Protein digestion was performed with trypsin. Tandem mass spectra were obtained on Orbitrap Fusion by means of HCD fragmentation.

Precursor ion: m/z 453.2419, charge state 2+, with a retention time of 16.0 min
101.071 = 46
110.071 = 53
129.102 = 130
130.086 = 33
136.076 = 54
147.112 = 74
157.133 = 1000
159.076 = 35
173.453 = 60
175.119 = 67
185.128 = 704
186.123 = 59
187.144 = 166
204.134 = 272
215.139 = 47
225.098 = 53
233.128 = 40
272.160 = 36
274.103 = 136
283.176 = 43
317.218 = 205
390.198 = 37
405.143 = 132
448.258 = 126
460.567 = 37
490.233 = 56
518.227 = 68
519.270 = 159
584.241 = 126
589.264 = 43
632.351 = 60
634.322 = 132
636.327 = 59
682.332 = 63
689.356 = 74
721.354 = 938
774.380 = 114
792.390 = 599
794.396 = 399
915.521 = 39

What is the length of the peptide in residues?
Number of residues: 9.

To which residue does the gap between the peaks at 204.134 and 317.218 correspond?
The gap amounts to 113.084; the matching residue is leucine or isoleucine (L/I) at residue mass 113.084.

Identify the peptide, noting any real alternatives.
IAAGEM[+15.9949]LGK (near certain)

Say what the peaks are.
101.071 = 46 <n/a>
110.071 = 53 <n/a>
129.102 = 130 <y1-H2O>
130.086 = 33 <y1-NH3>
136.076 = 54 <n/a>
147.112 = 74 <y1>
157.133 = 1000 <a2>
159.076 = 35 <n/a>
173.453 = 60 <n/a>
175.119 = 67 <n/a>
185.128 = 704 <b2>
186.123 = 59 <y2-H2O>
187.144 = 166 <n/a>
204.134 = 272 <y2>
215.139 = 47 <n/a>
225.098 = 53 <n/a>
233.128 = 40 <n/a>
272.160 = 36 <n/a>
274.103 = 136 <n/a>
283.176 = 43 <n/a>
317.218 = 205 <y3>
390.198 = 37 <n/a>
405.143 = 132 <int(AGEM[+15.9949])>
448.258 = 126 <n/a>
460.567 = 37 <n/a>
490.233 = 56 <n/a>
518.227 = 68 <n/a>
519.270 = 159 <n/a>
584.241 = 126 <n/a>
589.264 = 43 <b6>
632.351 = 60 <n/a>
634.322 = 132 <n/a>
636.327 = 59 <n/a>
682.332 = 63 <n/a>
689.356 = 74 <n/a>
721.354 = 938 <y7>
774.380 = 114 <y8-H2O>
792.390 = 599 <y8>
794.396 = 399 <n/a>
915.521 = 39 <n/a>

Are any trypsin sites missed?
None were missed.

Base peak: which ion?
m/z 157.133 is a2: the first 2 residues (IA), charge 1+, minus CO.

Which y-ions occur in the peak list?
y1, y2, y3, y7 and y8.

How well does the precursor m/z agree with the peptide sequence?
By calculation the m/z is 453.2417, which means an error of +0.5 ppm.